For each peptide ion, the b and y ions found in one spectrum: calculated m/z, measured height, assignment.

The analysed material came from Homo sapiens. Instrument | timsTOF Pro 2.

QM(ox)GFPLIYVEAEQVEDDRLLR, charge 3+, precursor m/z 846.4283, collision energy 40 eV
• 333.123 Th / 55 b3
• 480.191 Th / 36 b4
• 636.831 Th / 50 y10^2
• 736.871 Th / 100 y12^2
• 867.936 Th / 37 y14^2
• 924.479 Th / 51 y15^2
• 981.021 Th / 55 y16^2
• 1029.547 Th / 57 y17^2
• 1103.081 Th / 30 y18^2
• 1131.592 Th / 33 y19^2
• 1143.612 Th / 18 y9

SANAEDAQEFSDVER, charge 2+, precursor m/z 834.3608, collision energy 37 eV
• 273.119 Th / 54 b3
• 304.162 Th / 38 y2
• 344.156 Th / 47 b4
• 403.230 Th / 36 y3
• 473.199 Th / 73 b5
• 518.257 Th / 66 y4
• 588.226 Th / 61 b6
• 605.289 Th / 79 y5
• 659.263 Th / 54 b7
• 752.357 Th / 66 y6
• 787.322 Th / 23 b8
• 881.400 Th / 100 y7
• 916.364 Th / 45 b9
• 1009.458 Th / 52 y8
• 1063.433 Th / 60 b10
• 1080.496 Th / 100 y9
• 1150.465 Th / 20 b11
• 1195.523 Th / 50 y10
• 1265.492 Th / 27 b12
• 1324.565 Th / 62 y11
• 1364.560 Th / 29 b13
• 1395.602 Th / 20 y12
• 1509.645 Th / 26 y13

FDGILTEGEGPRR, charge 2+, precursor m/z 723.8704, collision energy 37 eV
• 320.124 Th / 100 b3
• 428.273 Th / 37 y3
• 433.208 Th / 67 b4
• 485.294 Th / 84 y4
• 546.292 Th / 55 b5
• 671.358 Th / 57 y6
• 776.383 Th / 50 b7
• 800.401 Th / 76 y7
• 901.449 Th / 34 y8
• 962.447 Th / 47 b9
• 1014.533 Th / 43 y9
• 1272.622 Th / 11 b12

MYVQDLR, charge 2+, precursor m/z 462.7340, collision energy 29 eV
• 288.203 Th / 16 y2
• 295.111 Th / 63 b2
• 531.289 Th / 37 y4
• 630.357 Th / 40 y5
• 637.265 Th / 56 b5
• 793.420 Th / 100 y6

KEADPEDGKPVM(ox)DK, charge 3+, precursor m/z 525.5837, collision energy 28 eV
• 329.182 Th / 62 b3
• 393.169 Th / 74 b7^2
• 409.175 Th / 100 y3
• 444.209 Th / 74 b4
• 566.271 Th / 67 y10^2
• 605.296 Th / 96 y5
• 670.304 Th / 35 b6
• 723.824 Th / 89 y13^2
• 785.331 Th / 88 b7
• 790.413 Th / 33 y7
• 842.353 Th / 38 b8
• 905.440 Th / 49 y8

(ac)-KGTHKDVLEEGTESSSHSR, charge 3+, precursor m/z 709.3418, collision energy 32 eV
• 709.331 Th / 86 y13^2
• 709.363 Th / 100 b6
• 808.431 Th / 74 b7
• 864.408 Th / 14 b16^2
• 949.946 Th / 62 y17^2